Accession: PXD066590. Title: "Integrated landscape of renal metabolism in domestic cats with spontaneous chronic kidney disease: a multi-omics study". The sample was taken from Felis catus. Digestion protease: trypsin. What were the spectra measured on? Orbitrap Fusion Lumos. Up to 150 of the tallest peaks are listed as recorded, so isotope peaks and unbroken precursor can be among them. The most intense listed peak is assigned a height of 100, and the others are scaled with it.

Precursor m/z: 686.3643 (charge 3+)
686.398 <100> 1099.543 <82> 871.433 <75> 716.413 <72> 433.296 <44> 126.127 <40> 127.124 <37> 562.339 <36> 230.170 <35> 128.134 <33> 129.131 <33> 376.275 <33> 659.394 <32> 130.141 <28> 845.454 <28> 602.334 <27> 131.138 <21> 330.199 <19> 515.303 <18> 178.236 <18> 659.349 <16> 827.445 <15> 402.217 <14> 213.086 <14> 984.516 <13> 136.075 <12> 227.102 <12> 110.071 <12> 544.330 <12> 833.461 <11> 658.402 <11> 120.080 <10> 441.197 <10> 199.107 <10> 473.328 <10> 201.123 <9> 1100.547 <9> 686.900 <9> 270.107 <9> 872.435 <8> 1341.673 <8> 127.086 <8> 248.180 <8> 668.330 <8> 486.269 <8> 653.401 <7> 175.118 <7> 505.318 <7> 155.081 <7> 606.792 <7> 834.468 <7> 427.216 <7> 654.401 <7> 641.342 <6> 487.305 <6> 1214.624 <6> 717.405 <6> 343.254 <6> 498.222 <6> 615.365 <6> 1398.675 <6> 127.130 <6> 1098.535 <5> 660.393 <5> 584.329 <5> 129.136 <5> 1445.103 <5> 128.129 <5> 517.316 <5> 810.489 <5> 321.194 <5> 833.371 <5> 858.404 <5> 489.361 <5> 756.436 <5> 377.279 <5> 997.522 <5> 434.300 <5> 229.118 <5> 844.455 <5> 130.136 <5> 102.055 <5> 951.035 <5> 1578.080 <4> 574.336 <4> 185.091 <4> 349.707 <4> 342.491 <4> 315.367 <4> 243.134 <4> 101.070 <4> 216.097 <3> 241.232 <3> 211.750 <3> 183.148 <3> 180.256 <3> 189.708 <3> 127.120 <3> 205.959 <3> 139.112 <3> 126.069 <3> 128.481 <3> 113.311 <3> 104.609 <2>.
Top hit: (tmt)-GDISGPDIDIEGPEGK(tmt) (very high)
Modified residues: a TMT 6/10/11-plex tag on the N-terminus and a TMT 6/10/11-plex tag on K16; Elemental formula: C83[13C]8H147N19[15N]2O32; Bonds covered: 13 of 15; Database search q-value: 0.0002; From protein: AHNAK nucleoprotein (AHNAK, A0ABI8ARF9); Position in protein: 2209-2224; Taxon: Felis catus
Assigned peaks:
  376.275 y1
  433.296 y2
  562.339 y3
  659.394 y4
  330.199 y4++
  716.413 y5
  845.454 y6
  402.217 b2
  515.303 b3
  602.334 b4
  659.349 b5
  871.433 b7
  984.516 b8
  1099.543 b9
  1341.673 b11
  544.330 y3-H2O
  321.194 y4-H2O++
  349.707 y5-H2O++
  827.445 y6-H2O
  584.329 b4-H2O
  641.342 b5-H2O
  487.305 a3
  574.336 a4
  127.086 GP-CO internal
  155.081 GP internal
  185.091 PD-CO internal
  199.107 PE-CO internal
  201.123 IS internal
  213.086 PD internal
  227.102 PE internal
  229.118 DI internal
  243.134 IE internal
  270.107 GPD internal
  441.197 PDID internal
  102.055 immonium E
  230.170 tag ion
  126.127 tag reporter
  127.120 tag reporter
  127.124 tag reporter
  127.130 tag reporter
  128.129 tag reporter
  128.134 tag reporter
  129.131 tag reporter
  129.136 tag reporter
  130.136 tag reporter
  130.141 tag reporter
  131.138 tag reporter
  377.279 y1 M+1
  434.300 y2 M+1
  660.393 y4 M+1
  872.435 b7 M+1
  1100.547 b9 M+1